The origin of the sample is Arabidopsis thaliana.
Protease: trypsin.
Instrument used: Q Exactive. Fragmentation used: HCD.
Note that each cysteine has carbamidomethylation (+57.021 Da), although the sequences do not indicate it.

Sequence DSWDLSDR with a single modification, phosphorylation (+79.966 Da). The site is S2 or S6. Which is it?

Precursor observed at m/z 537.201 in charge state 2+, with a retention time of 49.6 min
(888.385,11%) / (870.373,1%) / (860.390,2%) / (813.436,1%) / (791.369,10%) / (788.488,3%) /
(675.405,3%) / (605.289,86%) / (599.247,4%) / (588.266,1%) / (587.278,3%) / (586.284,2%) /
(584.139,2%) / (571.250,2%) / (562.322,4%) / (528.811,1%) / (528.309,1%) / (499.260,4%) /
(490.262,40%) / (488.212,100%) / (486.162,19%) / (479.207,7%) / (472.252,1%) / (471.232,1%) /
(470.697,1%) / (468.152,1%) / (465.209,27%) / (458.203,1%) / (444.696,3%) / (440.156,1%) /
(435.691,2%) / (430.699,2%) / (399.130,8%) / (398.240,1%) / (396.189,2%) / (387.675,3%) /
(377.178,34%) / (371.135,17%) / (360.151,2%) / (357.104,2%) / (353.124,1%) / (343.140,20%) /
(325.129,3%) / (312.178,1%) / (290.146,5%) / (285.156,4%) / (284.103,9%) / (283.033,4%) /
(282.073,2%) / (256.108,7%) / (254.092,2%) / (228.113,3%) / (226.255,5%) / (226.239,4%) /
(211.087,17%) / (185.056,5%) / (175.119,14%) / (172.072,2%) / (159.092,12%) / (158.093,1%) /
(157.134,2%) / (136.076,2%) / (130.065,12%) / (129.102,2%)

A fit to y(3) at 377.178, y(4) at 490.262 and y(5) at 605.289 is obtained with S2 and not with S6. It is on S2, making the peptide DS[Phospho]WDLSDR.

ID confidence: firm, 99%
Fragment annotation: precursor-H3PO4(2+) (488.21) | y(5) (605.29) | y(4) (490.26) | y(3) (377.18) | b(4)-H3PO4 (486.16) | b(3)-H3PO4 (371.14) | y(1) (175.12) | imm W (159.09) | y(6) (791.37) | b(2)-H3PO4 (185.06) | y(2) (290.15) | b(2) (283.03) | b(5)-H3PO4 (599.25) | y(6)-NH3(2+) (387.68) | y(5)-H2O (587.28) | y(6)(2+) (396.19) | y(7)-H3PO4(2+) (430.70) | b(4) (584.14) | y(3)-NH3 (360.15) | y(7)-H3PO4 (860.39) | y(5)-NH3 (588.27) | y(1)-NH3 (158.09) | y(4)-H2O (472.25)